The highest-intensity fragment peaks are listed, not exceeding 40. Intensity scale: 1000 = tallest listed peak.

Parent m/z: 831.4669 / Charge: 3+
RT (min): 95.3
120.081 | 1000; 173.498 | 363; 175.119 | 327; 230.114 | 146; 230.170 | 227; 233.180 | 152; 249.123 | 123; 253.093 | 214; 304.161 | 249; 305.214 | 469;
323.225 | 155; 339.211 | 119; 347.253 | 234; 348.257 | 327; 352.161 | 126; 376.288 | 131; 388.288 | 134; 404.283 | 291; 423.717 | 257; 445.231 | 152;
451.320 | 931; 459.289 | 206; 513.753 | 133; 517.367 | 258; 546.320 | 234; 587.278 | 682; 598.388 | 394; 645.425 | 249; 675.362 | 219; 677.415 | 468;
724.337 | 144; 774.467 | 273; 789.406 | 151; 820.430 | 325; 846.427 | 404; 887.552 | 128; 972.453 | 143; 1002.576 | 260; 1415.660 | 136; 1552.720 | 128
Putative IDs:
1. [TMTpro]-GLAC[Carbamidomethyl]NPGC[Carbamidomethyl]IITQILPEK[TMTpro] (60%)
Assignments:
305.214  cleaved tag
339.211  y3++
451.320  y1
677.415  y3
820.430  b5

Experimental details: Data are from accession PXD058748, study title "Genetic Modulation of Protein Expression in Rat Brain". The biological material was derived from Rattus norvegicus. Recorded for this sample: material: whole brain. Peptides were produced with trypsin as the protease. Mass spectrometer: Orbitrap Fusion. Fragmentation method: HCD.